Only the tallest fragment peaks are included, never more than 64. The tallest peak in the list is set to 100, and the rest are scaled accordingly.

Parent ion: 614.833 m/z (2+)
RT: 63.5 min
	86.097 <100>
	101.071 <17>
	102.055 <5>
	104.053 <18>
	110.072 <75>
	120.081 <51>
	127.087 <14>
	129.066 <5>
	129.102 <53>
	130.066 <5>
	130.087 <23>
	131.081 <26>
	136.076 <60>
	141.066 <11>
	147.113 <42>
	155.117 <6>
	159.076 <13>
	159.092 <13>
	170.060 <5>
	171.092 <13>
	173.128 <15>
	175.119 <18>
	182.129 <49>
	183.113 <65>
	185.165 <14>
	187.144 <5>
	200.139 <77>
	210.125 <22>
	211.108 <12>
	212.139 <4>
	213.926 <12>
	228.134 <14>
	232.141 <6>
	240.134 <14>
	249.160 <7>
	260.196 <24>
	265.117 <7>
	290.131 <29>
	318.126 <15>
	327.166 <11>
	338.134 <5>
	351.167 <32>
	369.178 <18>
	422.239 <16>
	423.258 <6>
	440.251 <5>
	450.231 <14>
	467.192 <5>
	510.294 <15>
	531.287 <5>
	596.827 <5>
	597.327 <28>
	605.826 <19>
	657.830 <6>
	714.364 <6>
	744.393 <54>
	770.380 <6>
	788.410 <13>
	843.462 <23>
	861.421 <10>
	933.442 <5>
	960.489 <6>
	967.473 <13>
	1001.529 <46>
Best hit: QVGTVFSSYLK
Certainty: near certain, 99%
Modifications: none | Chemical formula: C57H89N13O17 | Calculated mass: 1227.6499 Da | Matched intensity: 58% | Cleavages seen: 8 of 10 | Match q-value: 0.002 | Cleavage: one end was not made by the enzyme | Order taken from the database: Q1-V2, G3-T4
Peaks accounted for:
* 86.097 = L/I immonium
* 101.071 = a1
* 120.081 = F immonium
* 129.102 = y1-H2O
* 130.087 = y1-NH3
* 131.081 = int. GT-CO
* 136.076 = Y immonium
* 141.066 = int. GT-H2O
* 147.113 = y1
* 159.076 = int. GT
* 200.139 = a2
* 210.125 = b2-H2O
* 211.108 = b2-NH3
* 228.134 = b2
* 260.196 = y2
* 338.134 = int. SSY
* 369.178 = b4-NH3
* 422.239 = y7²⁺
* 423.258 = y3
* 510.294 = y4
* 597.327 = y5
* 605.826 = prec-H2O²⁺
* 744.393 = y6
* 843.462 = y7
* 1001.529 = y9

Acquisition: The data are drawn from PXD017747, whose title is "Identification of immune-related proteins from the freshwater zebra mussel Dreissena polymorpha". Biological source: Dreissena polymorpha. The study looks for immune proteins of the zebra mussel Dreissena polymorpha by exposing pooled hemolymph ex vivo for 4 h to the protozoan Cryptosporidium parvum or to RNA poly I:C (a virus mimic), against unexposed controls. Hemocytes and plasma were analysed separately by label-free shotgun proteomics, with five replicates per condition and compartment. enzyme=trypsin. Run on Q Exactive HF.